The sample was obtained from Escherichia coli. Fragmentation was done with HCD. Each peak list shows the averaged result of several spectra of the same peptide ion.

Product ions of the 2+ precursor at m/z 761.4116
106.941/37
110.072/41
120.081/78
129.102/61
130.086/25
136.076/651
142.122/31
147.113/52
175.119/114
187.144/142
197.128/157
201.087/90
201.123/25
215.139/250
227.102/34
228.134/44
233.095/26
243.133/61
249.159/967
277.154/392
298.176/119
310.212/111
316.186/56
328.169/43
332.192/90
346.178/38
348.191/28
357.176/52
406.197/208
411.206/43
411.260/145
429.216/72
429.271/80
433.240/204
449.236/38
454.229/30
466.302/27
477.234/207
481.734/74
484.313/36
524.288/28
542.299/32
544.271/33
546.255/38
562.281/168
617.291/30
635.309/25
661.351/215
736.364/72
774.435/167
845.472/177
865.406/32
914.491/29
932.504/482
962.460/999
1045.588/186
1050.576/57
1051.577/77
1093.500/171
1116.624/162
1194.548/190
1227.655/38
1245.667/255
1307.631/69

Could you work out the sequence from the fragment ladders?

The precursor at m/z 761.4116, charge 2+, has a neutral mass of 1520.809 Da.

y series read C-terminus first; origin at water plus a proton (19.018):
y1 147.113: +128.095 = K
y3 332.192: +185.079 = a gap (could be A + N, or G + Q, in either order)
y4 433.240: +101.048 = T
y5 562.281: +129.041 = E
y6 661.351: +99.070 = V
y7 774.435: +113.084 = L/I
y8 845.472: +71.037 = A
y9 932.504: +87.032 = S
y10 1045.588: +113.084 = L/I
y11 1116.624: +71.036 = A
y12 1245.667: +129.043 = E
Subtract the last y ion from the whole peptide (MH+): 276.15 = a gap (could be L/I + Y, in either order)

With a proton (1.007) as the starting point, the b ladder from the N-terminus reads:
b2 277.154: +276.147 = a gap (could be L/I + Y, in either order)
b3 406.197: +129.043 = E
b4 477.234: +71.037 = A

Partial sequence: (276.147 Da)EALSALVET(185.079 Da)K. Read L as L or I.

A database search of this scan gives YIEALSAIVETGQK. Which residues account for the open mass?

276.147 Da is YI, whose residues add up to 276.147.
185.079 Da is GQ, whose residues add up to 185.080.
Peptide mass: 1520.809 Da (calculated).

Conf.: almost certain, 99%
Peaks accounted for: 147.113 is y1+, 332.192 is y3+, 433.240 is y4+, 562.281 is y5+, 661.351 is y6+, 774.435 is y7+, 845.472 is y8+, 932.504 is y9+, 1045.588 is y10+, 1116.624 is y11+, 1245.667 is y12+, 277.154 is b2+, 406.197 is b3+, 477.234 is b4+, 129.102 is y1-H2O+, 130.086 is y1-NH3+, 544.271 is y5-H2O+, 914.491 is y9-H2O+, 1227.655 is y12-H2O+, 249.159 is a2+, 449.236 is a4+, 201.087 is int. EA, 201.123 is int. LS, 215.139 is int. IE-CO, 243.133 is int. IE, 136.076 is immonium Y